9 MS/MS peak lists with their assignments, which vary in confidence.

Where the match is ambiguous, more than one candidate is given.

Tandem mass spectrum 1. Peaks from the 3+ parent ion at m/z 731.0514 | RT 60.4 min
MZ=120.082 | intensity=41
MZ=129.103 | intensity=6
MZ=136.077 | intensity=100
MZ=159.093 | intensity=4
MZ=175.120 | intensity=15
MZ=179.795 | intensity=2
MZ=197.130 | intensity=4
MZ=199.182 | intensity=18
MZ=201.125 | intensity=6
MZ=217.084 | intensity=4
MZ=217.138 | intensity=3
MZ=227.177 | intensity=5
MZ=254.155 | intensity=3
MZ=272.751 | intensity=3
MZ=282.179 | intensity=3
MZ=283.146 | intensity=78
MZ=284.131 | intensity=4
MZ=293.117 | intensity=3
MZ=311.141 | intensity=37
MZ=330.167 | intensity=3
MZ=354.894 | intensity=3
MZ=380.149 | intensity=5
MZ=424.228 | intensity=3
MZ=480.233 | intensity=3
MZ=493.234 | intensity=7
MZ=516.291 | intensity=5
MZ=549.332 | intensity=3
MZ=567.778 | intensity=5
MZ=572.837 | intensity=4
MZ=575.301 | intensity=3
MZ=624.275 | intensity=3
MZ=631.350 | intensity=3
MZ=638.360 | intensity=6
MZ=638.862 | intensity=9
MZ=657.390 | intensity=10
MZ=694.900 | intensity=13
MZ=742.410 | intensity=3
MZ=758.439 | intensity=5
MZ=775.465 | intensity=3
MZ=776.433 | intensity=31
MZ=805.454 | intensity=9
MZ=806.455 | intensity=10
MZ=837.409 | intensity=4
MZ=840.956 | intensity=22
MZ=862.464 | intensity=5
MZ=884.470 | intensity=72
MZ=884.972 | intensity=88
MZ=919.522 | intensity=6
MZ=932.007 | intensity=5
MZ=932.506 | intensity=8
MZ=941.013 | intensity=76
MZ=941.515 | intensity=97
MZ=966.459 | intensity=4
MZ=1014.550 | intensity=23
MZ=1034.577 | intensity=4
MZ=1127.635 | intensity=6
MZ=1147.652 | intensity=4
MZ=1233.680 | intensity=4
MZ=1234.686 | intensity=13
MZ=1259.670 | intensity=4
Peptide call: YFLSEYLMIQQTPFVRR
How sure: 99%
Other candidates: nothing close
Termini: one end was not made by the enzyme; Order not shown by the fragments: T12-R16
Ions assigned:
136.077 → imm(Y)
941.515 → y15 2+ isotope
884.972 → y14 2+ isotope
283.146 → a2
941.013 → y15 2+
884.470 → y14 2+
120.082 → imm(F)
311.141 → b2
776.433 → y12 2+
1014.550 → y16 2+
840.956 → y13 2+
175.120 → y1
694.900 → y11 2+
657.390 → y5-NH3
638.862 → y10 2+ isotope
932.506 → y15-NH3 2+
493.234 → int(LSEY)
201.125 → int(LS)
638.360 → y10 2+
1127.635 → y9-NH3
516.291 → y8 2+
758.439 → y6-NH3
932.007 → y15-H2O 2+
380.149 → int(SEY)
572.837 → y9 2+
217.084 → int(SE)
424.228 → b3
330.167 → int(LSE)
775.465 → y6
293.117 → int(EY)

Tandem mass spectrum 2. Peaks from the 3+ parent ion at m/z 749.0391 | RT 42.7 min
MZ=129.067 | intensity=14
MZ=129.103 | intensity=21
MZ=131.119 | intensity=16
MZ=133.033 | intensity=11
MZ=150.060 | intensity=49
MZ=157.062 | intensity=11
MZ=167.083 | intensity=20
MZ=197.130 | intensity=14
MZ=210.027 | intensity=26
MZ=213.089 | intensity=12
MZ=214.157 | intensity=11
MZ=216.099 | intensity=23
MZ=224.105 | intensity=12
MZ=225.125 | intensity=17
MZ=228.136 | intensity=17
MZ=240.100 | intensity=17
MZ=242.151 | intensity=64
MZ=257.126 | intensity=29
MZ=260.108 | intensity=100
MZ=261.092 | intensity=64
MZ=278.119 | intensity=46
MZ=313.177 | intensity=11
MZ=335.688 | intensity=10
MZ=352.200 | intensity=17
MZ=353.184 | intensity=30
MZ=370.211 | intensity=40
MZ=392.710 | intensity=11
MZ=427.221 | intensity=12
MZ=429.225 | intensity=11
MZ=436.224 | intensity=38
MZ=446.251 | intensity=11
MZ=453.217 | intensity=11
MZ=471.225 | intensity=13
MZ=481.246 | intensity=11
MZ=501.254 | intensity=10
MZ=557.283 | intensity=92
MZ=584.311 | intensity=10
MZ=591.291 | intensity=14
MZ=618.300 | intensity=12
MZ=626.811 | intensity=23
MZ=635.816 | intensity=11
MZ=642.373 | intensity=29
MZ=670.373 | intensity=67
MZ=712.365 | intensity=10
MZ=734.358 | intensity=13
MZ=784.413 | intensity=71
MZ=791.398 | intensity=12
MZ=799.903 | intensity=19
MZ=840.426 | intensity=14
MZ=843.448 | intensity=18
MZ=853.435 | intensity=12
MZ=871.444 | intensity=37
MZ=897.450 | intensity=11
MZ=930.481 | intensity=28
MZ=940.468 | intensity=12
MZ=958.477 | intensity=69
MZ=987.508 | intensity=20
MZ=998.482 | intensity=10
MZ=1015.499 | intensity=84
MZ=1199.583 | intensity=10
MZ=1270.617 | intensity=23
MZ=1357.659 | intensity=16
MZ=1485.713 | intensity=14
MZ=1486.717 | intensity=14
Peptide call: RSAGGQLNSSGPSASQLQQLQM
How sure: 99%
Other candidates: nothing close
Termini: one end was not made by the enzyme; Order not shown by the fragments: R1-G5, P12-S13, Q18-L20
Ions assigned:
260.108 → y2-H2O
557.283 → b6
1015.499 → b11
784.413 → b8
958.477 → b10
670.373 → b7
261.092 → y2-NH3
242.151 → int(QL)
150.060 → y1
278.119 → y2
370.211 → int(QLQ)
436.224 → b9 2+
871.444 → b9
642.373 → a7
257.126 → int(QQ)
930.481 → a10
1270.617 → b14
216.099 → int(SQ)
626.811 → b14-H2O 2+
987.508 → a11
799.903 → b17 2+
843.448 → a9
228.136 → int(LN)
1357.659 → b15
1486.717 → b16 isotope
591.291 → b13-H2O 2+
1485.713 → b16
129.067 → int(AG)
471.225 → b10-NH3 2+
734.358 → b16-H2O 2+
427.221 → b9-H2O 2+
853.435 → b9-H2O
791.398 → b17-NH3 2+
940.468 → b10-H2O
635.816 → b14 2+
214.157 → int(QL-CO)
429.225 → b5
392.710 → b8 2+
335.688 → b7 2+
998.482 → b11-NH3
1199.583 → b13
584.311 → int(PSASQL)
501.254 → y4-H2O

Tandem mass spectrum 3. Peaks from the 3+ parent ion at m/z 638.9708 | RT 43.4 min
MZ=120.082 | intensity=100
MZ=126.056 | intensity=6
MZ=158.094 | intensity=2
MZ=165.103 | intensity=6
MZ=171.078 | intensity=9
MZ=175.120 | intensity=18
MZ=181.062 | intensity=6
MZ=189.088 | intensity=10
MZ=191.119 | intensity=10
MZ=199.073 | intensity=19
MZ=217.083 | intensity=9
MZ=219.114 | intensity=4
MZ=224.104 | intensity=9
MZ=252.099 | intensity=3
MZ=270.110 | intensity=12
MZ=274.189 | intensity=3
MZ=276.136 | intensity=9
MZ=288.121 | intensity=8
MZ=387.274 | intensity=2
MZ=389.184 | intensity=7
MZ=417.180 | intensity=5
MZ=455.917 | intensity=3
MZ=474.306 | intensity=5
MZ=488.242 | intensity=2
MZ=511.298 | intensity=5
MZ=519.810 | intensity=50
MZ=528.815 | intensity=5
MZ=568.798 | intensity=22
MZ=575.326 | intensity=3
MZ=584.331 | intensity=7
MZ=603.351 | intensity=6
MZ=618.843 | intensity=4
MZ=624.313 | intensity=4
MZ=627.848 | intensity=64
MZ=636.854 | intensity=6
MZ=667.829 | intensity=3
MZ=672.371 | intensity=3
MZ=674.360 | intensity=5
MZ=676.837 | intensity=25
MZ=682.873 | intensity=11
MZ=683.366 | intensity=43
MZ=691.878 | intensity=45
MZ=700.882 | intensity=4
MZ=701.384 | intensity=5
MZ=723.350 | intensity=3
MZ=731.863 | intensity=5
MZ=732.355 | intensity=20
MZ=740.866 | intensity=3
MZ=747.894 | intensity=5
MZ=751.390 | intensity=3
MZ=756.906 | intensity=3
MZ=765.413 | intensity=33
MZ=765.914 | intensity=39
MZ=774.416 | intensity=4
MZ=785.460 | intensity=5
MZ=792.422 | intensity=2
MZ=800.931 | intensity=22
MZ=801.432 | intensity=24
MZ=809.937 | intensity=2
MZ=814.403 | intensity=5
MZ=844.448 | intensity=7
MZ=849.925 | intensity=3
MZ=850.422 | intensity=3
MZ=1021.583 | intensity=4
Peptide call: ESAFQSEPRIS[Phospho]ESLVR
How sure: 98%
Other candidates: nothing close
Order not shown by the fragments: E1-S2, S6-E7, P8-S11
Ions assigned:
120.082 → imm(F)
627.848 → y11-H3PO4 2+
519.810 → y9-H3PO4 2+
691.878 → y12-H3PO4 2+
765.914 → y13-H3PO4 2+ isotope
765.413 → y13-H3PO4 2+
676.837 → y11 2+
801.432 → y14-H3PO4 2+ isotope
568.798 → y9 2+
800.931 → y14-H3PO4 2+
732.355 → y12-NH3 2+
199.073 → b2-H2O
175.120 → y1
270.110 → b3-H2O
191.119 → int(AF-CO)
189.088 → a2
217.083 → b2
276.136 → int(FQ)
288.121 → b3
584.331 → y10-H3PO4 2+
844.448 → y15-H3PO4 2+
603.351 → y5
731.863 → y12-H2O 2+
474.306 → y4
417.180 → b4-H2O
814.403 → y13 2+
785.460 → y7-H3PO4
219.114 → int(AF)
624.313 → y10-H2O 2+
850.422 → y14 2+ isotope
672.371 → y6-H3PO4
740.866 → y12 2+
849.925 → y14 2+
667.829 → y11-H2O 2+
274.189 → y2
387.274 → y3
158.094 → y1-NH3

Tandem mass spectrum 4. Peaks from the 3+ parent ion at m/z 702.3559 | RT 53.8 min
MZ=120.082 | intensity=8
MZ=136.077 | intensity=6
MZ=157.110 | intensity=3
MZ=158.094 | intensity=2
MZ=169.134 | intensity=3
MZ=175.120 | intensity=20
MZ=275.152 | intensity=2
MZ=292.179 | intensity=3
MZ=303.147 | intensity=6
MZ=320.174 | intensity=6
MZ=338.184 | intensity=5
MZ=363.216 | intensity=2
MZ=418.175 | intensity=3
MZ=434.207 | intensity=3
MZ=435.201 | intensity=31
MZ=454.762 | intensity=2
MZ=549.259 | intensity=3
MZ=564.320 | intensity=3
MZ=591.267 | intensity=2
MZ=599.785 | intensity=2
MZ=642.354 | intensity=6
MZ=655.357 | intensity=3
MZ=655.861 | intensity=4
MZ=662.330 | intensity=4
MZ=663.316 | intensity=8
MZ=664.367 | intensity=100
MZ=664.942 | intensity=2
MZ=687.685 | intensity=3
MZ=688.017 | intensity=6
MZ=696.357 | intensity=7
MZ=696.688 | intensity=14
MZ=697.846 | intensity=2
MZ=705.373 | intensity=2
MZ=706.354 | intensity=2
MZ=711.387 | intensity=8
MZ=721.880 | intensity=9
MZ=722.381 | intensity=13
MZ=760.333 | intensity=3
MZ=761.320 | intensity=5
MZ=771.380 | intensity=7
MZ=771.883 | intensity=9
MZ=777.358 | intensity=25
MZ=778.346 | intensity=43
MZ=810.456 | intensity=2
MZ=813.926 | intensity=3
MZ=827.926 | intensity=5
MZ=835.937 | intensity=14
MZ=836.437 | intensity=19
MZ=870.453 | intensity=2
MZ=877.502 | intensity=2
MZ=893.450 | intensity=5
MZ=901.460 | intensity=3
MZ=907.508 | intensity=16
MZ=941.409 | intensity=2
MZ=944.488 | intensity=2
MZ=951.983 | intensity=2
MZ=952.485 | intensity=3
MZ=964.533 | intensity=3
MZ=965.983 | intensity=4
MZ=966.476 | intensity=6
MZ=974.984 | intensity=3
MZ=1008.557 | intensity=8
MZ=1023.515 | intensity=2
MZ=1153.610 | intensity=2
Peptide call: RYN[Deamidated]LDDYRTPVFIFER
How sure: 99%
Other candidates: nothing close
Order not shown by the fragments: L4-D5
Ions assigned:
664.367 → y10 2+
778.346 → b6
435.201 → b3
175.120 → y1
836.437 → y13 2+ isotope
907.508 → y7
835.937 → y13 2+
696.688 → prec-NH3 3+
722.381 → y11 2+ isotope
721.880 → y11 2+
771.883 → b12 2+ isotope
663.316 → b5
120.082 → imm(F)
1008.557 → y8
711.387 → y5
771.380 → b12 2+
696.357 → prec-H2O 3+
320.174 → b2
303.147 → b2-NH3
136.077 → imm(Y)
966.476 → y15-NH3 2+
761.320 → b6-NH3
893.450 → y14 2+
827.926 → b13 2+
655.861 → y10-NH3 2+
965.983 → b15 2+
760.333 → b6-H2O
418.175 → b3-NH3
157.110 → y1-H2O
549.259 → b8 2+
974.984 → y15 2+
655.357 → y10-H2O 2+
434.207 → y3-NH3
901.460 → b14 2+
564.320 → y4
292.179 → a2
158.094 → y1-NH3
810.456 → y6
591.267 → b9-NH3 2+
599.785 → b9 2+
697.846 → b11 2+
941.409 → b7

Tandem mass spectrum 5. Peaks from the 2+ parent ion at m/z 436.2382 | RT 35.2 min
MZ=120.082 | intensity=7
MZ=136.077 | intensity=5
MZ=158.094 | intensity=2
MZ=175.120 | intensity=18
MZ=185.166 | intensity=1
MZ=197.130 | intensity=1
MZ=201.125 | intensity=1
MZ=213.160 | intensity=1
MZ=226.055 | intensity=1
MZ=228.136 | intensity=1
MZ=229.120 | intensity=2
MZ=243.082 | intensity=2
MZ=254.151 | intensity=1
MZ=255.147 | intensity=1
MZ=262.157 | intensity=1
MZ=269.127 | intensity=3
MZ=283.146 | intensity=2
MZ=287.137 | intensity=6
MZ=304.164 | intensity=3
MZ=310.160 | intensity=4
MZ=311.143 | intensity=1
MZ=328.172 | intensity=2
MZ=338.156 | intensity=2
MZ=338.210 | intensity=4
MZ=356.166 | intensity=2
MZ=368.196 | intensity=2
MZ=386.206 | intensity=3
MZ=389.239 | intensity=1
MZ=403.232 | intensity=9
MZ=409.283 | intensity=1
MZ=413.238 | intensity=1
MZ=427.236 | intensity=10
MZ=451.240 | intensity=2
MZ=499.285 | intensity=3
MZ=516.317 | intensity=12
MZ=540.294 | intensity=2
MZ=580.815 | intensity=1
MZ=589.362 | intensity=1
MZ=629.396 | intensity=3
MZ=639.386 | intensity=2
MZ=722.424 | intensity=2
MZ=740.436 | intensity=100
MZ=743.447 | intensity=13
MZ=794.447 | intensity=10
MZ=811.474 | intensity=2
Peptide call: MQ[Ammonia-loss]ILVER
How sure: 75%
Other candidates: nothing close
Ions assigned:
740.436 → y6
175.120 → y1
516.317 → y4
427.236 → prec-H2O 2+
403.232 → y3
287.137 → y2-NH3
338.210 → int(Q[Ammonia-loss]IL)
386.206 → y3-NH3
304.164 → y2
629.396 → y5
328.172 → a3
229.120 → int(VE)
451.240 → b4-H2O
722.424 → y6-H2O
338.156 → b3-H2O
356.166 → b3
158.094 → y1-NH3
243.082 → b2
185.166 → int(LV-CO)
201.125 → int(VE-CO)
213.160 → int(LV)
226.055 → b2-NH3

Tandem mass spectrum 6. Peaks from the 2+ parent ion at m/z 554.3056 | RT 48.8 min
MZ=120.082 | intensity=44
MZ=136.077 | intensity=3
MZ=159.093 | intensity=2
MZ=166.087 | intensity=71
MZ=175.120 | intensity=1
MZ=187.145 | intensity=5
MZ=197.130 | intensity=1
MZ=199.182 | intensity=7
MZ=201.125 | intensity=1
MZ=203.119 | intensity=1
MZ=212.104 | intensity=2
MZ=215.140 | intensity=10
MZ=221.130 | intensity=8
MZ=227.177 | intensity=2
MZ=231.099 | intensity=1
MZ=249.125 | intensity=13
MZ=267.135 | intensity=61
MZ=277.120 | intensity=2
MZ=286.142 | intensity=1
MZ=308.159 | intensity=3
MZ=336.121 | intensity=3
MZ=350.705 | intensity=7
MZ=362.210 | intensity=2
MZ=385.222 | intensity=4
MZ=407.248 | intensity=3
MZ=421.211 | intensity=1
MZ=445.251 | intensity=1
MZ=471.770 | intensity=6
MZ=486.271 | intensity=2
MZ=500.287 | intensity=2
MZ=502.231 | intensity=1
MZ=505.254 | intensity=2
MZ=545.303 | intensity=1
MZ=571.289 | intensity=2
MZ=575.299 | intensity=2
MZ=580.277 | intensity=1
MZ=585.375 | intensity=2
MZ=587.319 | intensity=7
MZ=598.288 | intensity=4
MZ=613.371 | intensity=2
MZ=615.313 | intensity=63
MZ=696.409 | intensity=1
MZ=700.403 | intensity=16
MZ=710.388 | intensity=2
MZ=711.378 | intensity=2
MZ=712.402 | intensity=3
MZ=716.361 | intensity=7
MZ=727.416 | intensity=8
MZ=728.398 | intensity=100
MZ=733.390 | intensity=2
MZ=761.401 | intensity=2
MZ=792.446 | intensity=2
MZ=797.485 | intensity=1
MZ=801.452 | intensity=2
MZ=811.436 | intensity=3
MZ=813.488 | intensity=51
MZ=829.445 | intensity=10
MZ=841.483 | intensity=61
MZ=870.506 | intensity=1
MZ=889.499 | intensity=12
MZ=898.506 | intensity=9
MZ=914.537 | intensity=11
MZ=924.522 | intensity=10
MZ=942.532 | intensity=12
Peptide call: LDRTEIITF
How sure: 99%
Other candidates: nothing close
Termini: one end was not made by the enzyme; Order not shown by the fragments: L1-R3
Ions assigned:
728.398 → b6
166.087 → y1
615.313 → b5
267.135 → y2
841.483 → b7
813.488 → a7
120.082 → imm(F)
700.403 → a6
249.125 → y2-H2O
942.532 → b8
914.537 → a8
924.522 → b8-H2O
215.140 → int(IT)
199.182 → int(II-CO)
587.319 → a5
471.770 → b8 2+
187.145 → int(IT-CO)
385.222 → b3
598.288 → b5-NH3
308.159 → b5 2+
486.271 → b4
227.177 → int(II)
711.378 → b6-NH3
710.388 → b6-H2O
362.210 → y3-H2O
500.287 → int(RTEI)
502.231 → int(DRTE)
197.130 → int(IT-H2O)
201.125 → a2
231.099 → int(TE)
545.303 → prec-H2O 2+

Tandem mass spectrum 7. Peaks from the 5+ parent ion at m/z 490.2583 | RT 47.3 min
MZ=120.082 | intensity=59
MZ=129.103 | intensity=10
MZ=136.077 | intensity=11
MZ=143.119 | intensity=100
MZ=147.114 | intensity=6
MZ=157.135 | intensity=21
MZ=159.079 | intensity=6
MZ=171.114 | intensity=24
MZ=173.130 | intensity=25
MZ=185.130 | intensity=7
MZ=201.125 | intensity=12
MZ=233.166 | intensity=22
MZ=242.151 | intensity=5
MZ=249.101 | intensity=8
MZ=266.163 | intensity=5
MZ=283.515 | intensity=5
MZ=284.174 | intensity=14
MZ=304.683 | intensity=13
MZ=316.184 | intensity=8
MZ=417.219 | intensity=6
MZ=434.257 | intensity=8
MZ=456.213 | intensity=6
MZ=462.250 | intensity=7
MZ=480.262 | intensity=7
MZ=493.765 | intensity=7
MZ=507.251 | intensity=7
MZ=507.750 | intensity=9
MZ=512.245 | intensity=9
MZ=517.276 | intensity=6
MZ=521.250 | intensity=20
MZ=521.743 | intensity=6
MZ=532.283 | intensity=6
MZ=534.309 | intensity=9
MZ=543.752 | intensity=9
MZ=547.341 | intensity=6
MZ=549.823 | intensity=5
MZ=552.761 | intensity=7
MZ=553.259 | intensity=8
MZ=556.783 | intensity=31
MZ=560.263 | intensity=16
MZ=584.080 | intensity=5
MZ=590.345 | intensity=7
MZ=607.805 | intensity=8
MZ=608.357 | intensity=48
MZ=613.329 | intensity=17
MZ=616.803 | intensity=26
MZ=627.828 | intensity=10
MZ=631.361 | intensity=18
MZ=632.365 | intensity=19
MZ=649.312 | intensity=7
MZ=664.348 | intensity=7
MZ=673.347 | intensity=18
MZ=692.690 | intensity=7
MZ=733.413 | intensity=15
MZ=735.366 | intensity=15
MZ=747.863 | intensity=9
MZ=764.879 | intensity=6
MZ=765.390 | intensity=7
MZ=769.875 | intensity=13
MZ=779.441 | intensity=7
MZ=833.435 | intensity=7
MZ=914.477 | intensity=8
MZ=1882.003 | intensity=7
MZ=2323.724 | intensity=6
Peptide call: GLAIQHPGTQVLIGTDSIPNLHK + a calcium ion in place of two protons (+37.947 Da) (site open)
How sure: 40%
Other candidates: nothing close
Ions assigned:
143.119 → a2
608.357 → y5
616.803 → y11 2+
171.114 → b2
673.347 → y12 2+
560.263 → y10 2+
284.174 → y2
304.683 → y5 2+
129.103 → y1-H2O
914.477 → y17 2+
607.805 → y11-H2O 2+
462.250 → int(PNLH)
664.348 → y12-H2O 2+
493.765 → b10-NH3 2+
147.114 → y1
242.151 → b3
266.163 → y2-H2O

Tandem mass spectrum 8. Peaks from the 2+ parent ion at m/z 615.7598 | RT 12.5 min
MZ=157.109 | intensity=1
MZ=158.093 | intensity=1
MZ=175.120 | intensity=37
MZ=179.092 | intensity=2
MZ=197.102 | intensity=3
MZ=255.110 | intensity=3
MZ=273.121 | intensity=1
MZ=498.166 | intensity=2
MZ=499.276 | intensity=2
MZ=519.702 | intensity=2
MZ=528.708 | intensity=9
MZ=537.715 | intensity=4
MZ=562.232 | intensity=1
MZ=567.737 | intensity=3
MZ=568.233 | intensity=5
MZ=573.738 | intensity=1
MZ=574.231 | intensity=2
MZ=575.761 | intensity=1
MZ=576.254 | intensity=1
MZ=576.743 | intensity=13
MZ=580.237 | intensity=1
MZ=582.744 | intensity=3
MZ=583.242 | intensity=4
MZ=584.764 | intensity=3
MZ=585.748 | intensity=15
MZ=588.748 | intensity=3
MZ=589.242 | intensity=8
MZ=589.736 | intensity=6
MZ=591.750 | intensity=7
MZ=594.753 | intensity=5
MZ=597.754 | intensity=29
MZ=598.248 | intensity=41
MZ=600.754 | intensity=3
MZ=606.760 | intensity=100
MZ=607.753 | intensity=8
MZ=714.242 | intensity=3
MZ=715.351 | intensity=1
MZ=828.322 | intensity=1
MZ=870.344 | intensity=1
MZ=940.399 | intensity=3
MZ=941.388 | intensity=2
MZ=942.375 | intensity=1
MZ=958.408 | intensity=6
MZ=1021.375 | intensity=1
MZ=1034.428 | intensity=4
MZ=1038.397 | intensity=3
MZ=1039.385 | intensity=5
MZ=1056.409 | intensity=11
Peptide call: QSMESERADR and a sodium ion in place of a proton (+21.982 Da), position not fixed by the fragments
How sure: 90%
Other candidates: nothing close
Ions assigned:
606.760 → prec-H2O 2+
175.120 → y1
1056.409 → b9
528.708 → b9 2+
1039.385 → b9-NH3
1038.397 → b9-H2O
714.242 → b6
498.166 → b4
499.276 → y4-H2O
941.388 → b8
519.702 → b9-H2O 2+
273.121 → y2-NH3
715.351 → y6-H2O
870.344 → b7
157.109 → y1-H2O
158.093 → y1-NH3

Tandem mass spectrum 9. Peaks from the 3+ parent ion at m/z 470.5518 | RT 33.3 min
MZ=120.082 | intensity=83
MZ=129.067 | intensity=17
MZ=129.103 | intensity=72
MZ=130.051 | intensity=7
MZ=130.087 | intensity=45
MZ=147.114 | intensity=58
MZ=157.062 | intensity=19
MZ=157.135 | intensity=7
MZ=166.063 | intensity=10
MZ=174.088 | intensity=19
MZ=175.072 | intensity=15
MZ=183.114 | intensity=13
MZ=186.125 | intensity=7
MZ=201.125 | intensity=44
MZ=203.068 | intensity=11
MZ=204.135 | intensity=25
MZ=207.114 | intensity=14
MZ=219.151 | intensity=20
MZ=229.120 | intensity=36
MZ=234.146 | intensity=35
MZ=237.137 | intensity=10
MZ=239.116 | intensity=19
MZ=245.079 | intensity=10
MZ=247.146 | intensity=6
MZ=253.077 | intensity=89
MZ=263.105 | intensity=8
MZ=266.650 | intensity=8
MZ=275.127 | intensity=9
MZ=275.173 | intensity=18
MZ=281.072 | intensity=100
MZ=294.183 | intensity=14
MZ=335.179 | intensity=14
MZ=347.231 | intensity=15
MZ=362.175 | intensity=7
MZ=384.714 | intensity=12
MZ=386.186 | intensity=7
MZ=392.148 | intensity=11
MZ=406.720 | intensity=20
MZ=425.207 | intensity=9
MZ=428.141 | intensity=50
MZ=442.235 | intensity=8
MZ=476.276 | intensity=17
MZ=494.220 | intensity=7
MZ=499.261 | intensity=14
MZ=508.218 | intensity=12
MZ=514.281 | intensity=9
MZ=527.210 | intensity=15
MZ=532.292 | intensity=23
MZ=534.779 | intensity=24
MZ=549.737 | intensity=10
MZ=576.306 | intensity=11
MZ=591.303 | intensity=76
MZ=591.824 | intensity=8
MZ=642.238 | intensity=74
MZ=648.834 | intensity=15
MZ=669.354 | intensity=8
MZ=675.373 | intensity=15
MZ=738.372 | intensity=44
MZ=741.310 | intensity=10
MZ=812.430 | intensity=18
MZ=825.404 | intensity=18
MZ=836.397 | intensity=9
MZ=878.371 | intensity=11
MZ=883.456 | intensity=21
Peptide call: C[Pyro-carbamidomethyl]HFVDVHHTFK
How sure: 75%
Other candidates: nothing close
Ions assigned:
281.072 → b2
253.077 → a2
120.082 → imm(F)
642.238 → b5
129.103 → y1-H2O
147.114 → y1
428.141 → b3
130.087 → y1-NH3
532.292 → y4
883.456 → y7
219.151 → int(FV-CO)
239.116 → int(HT)
527.210 → b4
335.179 → y5 2+
294.183 → y2
384.714 → y6 2+
508.218 → b8 2+
878.371 → b7
741.310 → b6
237.137 → int(VH)
549.737 → b9-H2O 2+
514.281 → y4-H2O
275.127 → int(HH)
669.354 → y5
266.650 → y4 2+
362.175 → int(FVD)
386.186 → int(HTF)
247.146 → int(FV)

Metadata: Proteins were subjected to digestion with trypsin. MS2 spectra: HCD, acquired on Orbitrap Exploris 480.